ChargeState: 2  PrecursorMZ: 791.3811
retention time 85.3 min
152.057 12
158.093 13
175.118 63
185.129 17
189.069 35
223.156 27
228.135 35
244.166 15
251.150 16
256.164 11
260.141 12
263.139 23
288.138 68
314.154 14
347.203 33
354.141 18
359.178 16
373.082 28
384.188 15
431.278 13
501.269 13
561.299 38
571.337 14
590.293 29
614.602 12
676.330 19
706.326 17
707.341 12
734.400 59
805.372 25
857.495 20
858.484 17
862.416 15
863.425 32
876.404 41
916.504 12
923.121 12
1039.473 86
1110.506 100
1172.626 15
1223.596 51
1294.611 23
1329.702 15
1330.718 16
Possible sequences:
1) MGVALAYAEDVDTAR, high, 99%
Molecular formula: C67H108N18O24S; Matched intensity: 58%; Cleavages seen: 11 of 14; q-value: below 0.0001; Organism: Cupriavidus metallidurans; Precursor neutral mass: 1580.748 Da
Fragment ions: {"158.093": "y1-NH3", "175.118": "y1", "185.129": "int AL", "189.069": "b2", "228.135": "int GVA", "256.164": "int ALA", "260.141": "a3", "288.138": "b3", "347.203": "y3", "359.178": "b4", "561.299": "y5", "676.330": "y6", "805.372": "y7", "876.404": "y8", "1039.473": "y9", "1110.506": "y10", "1223.596": "y11", "1294.611": "y12"}

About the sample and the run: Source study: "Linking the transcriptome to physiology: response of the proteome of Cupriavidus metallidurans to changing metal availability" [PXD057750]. Organism: Cupriavidus metallidurans CH34. The sample: medium: Tris-buffered mineral salt medium with sodium gluconate. Enzymatic digestion was performed using trypsin. The spectra come from Orbitrap Exploris 480, and fragmentation was by HCD.